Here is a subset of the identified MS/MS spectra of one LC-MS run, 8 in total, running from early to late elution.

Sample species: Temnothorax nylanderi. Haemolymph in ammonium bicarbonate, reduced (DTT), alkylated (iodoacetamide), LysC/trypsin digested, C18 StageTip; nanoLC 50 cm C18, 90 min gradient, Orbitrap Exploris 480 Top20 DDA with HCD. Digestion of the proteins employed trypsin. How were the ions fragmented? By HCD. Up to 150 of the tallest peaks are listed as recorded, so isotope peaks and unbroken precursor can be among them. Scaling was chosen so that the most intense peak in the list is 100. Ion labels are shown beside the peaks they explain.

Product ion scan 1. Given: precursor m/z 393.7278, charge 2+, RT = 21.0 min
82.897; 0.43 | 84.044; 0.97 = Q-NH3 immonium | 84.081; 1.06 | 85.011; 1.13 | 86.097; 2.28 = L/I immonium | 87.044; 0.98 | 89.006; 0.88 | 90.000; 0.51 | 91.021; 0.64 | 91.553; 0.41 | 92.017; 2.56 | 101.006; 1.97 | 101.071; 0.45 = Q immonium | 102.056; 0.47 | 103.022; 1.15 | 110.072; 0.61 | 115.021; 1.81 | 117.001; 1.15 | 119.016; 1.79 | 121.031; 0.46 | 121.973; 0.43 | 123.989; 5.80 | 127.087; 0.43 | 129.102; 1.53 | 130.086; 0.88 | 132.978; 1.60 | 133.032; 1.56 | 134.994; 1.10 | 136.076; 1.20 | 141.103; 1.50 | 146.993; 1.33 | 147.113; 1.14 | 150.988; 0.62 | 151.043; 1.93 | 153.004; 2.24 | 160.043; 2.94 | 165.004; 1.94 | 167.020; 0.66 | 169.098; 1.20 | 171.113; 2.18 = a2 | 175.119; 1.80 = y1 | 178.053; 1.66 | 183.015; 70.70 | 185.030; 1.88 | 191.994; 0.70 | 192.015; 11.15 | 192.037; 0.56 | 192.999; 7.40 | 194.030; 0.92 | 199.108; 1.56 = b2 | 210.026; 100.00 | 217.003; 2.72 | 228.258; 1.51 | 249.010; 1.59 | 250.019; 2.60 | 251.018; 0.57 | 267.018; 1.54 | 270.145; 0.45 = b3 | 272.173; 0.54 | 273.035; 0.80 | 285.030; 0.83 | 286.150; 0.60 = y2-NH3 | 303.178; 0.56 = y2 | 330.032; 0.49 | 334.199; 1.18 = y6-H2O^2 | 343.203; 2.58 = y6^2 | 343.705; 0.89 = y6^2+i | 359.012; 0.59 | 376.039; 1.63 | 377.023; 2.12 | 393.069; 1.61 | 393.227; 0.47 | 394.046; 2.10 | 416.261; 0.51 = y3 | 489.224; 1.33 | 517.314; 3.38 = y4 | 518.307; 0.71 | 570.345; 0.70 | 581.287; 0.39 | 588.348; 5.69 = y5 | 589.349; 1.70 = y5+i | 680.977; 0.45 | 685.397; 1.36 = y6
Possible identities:
- TPATIQR, 90%
PTMs: none
Formula: C33H59N11O11
Source protein: Clathrin heavy chain (LOC112455739, A0A6J1PUT8)
Precursor neutral mass: 785.441 Da

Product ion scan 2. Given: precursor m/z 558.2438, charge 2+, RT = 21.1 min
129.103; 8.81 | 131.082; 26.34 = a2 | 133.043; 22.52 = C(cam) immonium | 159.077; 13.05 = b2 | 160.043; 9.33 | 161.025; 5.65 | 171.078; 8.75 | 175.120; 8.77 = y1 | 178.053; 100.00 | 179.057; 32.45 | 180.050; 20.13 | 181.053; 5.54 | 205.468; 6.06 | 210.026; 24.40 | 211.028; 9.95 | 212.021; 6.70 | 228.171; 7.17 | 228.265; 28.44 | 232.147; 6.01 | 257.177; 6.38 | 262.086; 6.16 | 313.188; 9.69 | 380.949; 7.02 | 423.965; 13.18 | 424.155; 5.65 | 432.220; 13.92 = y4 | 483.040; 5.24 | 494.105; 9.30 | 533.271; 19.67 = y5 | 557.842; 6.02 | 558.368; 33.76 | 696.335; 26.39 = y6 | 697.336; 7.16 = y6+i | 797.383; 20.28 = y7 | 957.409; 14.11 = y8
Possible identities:
- SAC[Carbamidomethyl]TYTGAER, 99%
PTMs: carbamidomethylation on C3
Formula: C44H70N14O18S
Precursor neutral mass: 1114.473 Da

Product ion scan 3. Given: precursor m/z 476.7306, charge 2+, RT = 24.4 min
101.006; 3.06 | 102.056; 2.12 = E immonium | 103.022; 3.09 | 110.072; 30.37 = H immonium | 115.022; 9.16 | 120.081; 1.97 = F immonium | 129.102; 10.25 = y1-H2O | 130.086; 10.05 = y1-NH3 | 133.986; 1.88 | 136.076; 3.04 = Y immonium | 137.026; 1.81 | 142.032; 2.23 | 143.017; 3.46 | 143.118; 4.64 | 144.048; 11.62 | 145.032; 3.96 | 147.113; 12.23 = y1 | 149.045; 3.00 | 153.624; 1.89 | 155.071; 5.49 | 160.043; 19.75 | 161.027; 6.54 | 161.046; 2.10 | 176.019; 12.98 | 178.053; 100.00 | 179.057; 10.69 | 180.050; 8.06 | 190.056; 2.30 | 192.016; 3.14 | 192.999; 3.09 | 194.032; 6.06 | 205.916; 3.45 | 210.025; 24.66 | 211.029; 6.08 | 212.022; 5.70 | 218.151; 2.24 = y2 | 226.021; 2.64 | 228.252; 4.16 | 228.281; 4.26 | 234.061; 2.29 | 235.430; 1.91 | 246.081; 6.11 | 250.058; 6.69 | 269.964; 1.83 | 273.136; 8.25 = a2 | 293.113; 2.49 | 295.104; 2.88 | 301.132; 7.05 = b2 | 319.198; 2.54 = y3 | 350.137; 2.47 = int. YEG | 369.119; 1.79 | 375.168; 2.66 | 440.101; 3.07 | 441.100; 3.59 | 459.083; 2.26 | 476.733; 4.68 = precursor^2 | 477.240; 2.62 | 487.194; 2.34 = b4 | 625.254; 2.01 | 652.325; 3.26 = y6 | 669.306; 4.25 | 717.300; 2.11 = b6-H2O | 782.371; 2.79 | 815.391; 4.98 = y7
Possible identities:
- HYEGFTAK, 99%
PTMs: none
Formula: C44H61N11O13
Precursor neutral mass: 951.447 Da

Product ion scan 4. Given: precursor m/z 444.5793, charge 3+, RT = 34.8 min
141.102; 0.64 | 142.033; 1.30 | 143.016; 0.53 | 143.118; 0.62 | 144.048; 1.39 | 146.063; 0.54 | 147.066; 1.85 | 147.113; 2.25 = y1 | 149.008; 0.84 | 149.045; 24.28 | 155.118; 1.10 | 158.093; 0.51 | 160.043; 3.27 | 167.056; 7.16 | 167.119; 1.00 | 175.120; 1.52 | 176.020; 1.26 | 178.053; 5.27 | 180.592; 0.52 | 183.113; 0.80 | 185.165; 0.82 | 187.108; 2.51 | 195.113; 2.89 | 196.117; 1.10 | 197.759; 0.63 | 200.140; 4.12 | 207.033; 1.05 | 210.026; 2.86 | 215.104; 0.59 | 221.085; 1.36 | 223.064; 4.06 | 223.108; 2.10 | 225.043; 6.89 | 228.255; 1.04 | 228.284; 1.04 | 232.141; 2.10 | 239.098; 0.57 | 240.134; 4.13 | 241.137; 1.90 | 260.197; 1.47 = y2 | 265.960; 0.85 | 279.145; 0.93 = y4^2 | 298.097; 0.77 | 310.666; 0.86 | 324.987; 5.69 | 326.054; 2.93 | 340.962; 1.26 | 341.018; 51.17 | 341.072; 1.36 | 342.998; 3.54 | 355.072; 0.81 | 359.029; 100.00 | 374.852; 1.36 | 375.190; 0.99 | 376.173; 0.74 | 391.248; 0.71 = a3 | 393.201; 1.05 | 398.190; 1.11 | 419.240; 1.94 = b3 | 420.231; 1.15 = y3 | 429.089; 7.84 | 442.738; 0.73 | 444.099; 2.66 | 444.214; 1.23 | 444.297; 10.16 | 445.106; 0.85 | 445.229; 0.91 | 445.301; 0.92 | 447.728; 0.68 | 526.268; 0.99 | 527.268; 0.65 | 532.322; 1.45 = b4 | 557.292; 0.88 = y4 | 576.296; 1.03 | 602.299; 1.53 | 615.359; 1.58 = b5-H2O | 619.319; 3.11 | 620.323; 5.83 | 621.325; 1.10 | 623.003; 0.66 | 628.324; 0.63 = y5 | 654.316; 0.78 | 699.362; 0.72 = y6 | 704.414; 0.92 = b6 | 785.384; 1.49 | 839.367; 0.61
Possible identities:
- RYVLTAAHC[Carbamidomethyl]IK, 90%
PTMs: carbamidomethylation on C9
Formula: C59H98N18O15S
Precursor neutral mass: 1330.716 Da

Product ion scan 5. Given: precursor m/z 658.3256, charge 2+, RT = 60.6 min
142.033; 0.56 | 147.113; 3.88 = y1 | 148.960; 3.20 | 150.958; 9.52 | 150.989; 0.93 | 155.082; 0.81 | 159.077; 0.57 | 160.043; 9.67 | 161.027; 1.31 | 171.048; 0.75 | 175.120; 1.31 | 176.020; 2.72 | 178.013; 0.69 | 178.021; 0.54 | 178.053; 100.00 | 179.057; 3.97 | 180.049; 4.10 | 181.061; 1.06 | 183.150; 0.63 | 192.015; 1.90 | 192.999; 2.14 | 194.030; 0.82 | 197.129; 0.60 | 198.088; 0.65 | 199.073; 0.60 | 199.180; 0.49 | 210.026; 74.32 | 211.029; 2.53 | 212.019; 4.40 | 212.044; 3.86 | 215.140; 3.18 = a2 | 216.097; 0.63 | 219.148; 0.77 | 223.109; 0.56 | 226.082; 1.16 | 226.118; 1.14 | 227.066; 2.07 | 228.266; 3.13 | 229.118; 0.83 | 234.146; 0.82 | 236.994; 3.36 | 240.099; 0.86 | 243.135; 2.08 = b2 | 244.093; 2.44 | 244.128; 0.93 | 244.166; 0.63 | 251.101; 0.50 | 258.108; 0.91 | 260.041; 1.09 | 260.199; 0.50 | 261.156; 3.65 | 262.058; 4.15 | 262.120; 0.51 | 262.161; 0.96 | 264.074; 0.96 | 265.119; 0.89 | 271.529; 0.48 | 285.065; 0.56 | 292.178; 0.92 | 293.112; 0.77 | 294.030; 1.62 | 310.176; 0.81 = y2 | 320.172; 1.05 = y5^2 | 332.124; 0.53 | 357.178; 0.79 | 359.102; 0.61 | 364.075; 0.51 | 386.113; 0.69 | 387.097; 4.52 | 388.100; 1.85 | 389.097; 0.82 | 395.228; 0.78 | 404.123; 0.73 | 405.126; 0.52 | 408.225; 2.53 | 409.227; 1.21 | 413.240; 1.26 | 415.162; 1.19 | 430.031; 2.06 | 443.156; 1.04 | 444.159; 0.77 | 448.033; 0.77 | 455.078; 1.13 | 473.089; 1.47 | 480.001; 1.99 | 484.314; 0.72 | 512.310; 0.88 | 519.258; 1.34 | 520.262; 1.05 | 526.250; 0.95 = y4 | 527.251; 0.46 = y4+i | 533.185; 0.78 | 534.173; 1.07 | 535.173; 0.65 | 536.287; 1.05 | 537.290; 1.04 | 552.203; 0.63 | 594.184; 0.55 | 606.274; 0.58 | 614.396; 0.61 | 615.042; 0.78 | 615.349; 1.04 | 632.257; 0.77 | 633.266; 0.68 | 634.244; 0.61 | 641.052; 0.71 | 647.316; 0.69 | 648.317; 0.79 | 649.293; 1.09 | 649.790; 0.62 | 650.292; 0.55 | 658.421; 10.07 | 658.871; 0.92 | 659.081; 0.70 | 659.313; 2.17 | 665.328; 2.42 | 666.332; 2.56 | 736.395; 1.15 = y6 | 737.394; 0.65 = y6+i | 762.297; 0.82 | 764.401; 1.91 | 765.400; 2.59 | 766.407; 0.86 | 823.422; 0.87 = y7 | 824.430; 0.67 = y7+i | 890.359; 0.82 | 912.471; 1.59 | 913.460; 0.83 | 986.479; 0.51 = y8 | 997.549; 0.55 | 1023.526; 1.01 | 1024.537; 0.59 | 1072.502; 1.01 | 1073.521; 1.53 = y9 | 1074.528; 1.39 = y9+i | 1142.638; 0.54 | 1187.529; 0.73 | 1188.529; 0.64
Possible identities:
- LESYSPISEYK, 90%
PTMs: none
Formula: C60H90N12O21
Precursor neutral mass: 1314.637 Da
Probably co-isolated: QDC[Carbamidomethyl]FVEQFNK, 2+, precursor 657.79. Ions: 244.093: b2, 261.156: y2, 404.123: b3, 408.225: y3, 536.287: y4, 665.328: y5, 764.401: y6

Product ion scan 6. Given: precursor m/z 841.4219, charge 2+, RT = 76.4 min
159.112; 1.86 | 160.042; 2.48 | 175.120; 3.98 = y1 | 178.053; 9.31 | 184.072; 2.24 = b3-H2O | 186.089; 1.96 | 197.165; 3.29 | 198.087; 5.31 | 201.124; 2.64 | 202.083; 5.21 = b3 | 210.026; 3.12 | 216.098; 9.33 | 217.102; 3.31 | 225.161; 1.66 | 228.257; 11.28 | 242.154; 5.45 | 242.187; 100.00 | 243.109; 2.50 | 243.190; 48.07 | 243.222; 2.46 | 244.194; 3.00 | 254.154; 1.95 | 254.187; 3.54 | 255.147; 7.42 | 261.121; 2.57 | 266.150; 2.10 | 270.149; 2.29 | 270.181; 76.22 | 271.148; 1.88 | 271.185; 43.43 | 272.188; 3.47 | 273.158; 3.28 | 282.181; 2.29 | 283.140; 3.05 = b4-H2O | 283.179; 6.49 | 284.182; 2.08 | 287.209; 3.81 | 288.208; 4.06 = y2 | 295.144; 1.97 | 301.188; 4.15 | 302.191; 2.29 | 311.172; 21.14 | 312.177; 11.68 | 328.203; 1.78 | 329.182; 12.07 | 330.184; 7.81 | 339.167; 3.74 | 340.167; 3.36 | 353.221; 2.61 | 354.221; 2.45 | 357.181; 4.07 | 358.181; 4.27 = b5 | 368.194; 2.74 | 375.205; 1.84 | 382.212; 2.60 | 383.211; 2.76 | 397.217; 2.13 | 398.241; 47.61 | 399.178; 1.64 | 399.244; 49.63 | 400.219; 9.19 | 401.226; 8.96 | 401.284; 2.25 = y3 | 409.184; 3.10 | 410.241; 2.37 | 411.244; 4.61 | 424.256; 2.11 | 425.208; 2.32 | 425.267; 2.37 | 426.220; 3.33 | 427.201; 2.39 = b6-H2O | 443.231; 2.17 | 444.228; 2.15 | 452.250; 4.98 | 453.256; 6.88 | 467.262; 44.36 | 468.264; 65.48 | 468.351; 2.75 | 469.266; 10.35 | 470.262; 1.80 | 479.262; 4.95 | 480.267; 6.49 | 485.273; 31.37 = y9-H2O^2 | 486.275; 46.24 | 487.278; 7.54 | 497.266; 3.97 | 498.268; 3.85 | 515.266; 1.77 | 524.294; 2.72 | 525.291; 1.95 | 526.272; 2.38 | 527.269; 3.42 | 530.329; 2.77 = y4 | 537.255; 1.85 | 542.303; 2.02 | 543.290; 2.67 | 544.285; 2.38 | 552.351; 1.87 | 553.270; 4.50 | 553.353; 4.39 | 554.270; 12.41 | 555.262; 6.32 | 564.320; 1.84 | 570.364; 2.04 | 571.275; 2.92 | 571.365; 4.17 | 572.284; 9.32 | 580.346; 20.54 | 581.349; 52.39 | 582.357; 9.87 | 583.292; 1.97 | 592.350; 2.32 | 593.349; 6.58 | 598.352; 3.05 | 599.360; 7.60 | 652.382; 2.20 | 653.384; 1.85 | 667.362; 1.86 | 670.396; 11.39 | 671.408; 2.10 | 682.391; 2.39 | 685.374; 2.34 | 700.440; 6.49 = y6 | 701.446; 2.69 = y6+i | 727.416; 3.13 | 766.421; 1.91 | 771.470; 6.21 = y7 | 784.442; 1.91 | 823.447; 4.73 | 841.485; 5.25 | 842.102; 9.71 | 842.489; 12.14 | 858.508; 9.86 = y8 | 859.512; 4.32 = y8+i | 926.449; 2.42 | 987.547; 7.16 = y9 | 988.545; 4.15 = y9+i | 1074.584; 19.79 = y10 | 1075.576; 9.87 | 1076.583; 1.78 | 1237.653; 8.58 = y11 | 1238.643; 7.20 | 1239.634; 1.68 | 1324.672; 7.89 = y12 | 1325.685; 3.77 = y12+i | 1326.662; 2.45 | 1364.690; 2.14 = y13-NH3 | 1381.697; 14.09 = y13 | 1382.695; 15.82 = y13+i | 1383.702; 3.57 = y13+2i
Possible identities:
- GGSVGSYSESAGIEIIR, 90%
PTMs: none
Formula: C71H116N20O27
Source protein: alanine transaminase (LOC112461946, A0A6J1QML9)
Precursor neutral mass: 1680.829 Da

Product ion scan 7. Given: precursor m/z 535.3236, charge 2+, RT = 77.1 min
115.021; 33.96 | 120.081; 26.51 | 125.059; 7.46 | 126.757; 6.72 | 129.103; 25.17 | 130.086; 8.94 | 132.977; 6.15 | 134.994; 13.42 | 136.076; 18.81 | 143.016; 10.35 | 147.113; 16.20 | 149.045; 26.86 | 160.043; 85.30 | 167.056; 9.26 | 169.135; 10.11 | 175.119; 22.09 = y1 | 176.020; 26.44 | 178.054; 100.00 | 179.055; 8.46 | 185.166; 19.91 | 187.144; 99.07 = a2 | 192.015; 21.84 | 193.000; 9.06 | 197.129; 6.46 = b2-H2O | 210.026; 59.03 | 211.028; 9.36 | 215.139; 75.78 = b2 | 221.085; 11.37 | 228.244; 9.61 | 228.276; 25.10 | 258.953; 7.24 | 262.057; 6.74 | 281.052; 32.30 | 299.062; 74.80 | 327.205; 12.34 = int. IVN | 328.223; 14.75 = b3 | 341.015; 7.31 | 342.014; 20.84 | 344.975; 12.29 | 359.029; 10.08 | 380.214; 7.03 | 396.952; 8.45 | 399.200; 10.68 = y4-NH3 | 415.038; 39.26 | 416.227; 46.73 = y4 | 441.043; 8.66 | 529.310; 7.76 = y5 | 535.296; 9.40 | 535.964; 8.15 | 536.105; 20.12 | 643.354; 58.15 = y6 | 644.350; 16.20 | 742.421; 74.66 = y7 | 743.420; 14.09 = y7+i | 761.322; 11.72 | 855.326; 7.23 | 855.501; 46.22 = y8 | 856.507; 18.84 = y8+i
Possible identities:
- TLIVNLPGSR, 99%
PTMs: none
Formula: C47H84N14O14
Precursor neutral mass: 1068.633 Da

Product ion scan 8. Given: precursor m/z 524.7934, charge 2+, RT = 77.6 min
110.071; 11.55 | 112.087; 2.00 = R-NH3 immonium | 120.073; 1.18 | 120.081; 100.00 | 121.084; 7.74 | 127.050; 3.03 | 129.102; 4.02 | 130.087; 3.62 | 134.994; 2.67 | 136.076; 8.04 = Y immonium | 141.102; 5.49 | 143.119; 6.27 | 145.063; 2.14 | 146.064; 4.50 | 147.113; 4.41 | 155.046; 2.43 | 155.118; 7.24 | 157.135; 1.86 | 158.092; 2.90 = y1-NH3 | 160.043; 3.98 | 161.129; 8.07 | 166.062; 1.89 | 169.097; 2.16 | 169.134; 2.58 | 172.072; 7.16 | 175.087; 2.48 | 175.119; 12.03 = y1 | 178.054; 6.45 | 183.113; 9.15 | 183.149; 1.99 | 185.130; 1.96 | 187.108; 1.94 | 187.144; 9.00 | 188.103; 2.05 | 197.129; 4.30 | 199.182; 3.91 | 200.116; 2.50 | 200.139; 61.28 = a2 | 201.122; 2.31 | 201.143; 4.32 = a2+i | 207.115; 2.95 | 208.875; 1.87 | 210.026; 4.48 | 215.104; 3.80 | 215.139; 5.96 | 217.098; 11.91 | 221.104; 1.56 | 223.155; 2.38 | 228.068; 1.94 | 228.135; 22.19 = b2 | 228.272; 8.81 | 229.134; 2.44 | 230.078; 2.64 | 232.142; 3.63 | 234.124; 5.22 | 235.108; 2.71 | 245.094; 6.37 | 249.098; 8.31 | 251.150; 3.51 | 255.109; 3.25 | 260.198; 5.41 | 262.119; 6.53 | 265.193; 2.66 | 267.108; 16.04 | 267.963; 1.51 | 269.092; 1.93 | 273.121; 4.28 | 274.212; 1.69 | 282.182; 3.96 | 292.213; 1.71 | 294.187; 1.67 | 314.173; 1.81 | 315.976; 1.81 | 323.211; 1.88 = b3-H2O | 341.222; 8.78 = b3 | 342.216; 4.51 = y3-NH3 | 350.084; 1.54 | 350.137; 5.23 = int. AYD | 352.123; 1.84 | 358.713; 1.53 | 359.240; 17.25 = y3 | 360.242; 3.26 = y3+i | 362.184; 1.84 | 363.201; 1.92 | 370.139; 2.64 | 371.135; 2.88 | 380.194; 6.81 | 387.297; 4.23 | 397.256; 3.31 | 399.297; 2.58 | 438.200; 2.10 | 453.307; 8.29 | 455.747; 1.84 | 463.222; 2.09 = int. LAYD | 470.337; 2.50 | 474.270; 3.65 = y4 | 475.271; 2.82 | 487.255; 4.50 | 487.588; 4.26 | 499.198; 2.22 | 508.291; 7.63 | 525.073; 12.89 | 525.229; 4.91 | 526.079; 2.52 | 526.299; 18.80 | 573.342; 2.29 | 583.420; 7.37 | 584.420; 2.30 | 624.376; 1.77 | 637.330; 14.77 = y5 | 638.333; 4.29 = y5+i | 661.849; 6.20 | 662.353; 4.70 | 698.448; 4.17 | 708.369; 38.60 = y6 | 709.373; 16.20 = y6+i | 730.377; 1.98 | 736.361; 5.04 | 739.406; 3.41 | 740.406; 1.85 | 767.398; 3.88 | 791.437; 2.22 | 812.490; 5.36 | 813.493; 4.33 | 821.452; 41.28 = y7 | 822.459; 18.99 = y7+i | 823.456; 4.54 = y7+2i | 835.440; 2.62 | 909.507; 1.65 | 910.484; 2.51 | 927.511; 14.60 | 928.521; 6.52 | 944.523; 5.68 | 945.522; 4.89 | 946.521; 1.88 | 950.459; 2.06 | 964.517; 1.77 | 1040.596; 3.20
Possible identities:
- NLLAYDLAR, 99%
PTMs: none
Formula: C47H77N13O14
Precursor neutral mass: 1047.572 Da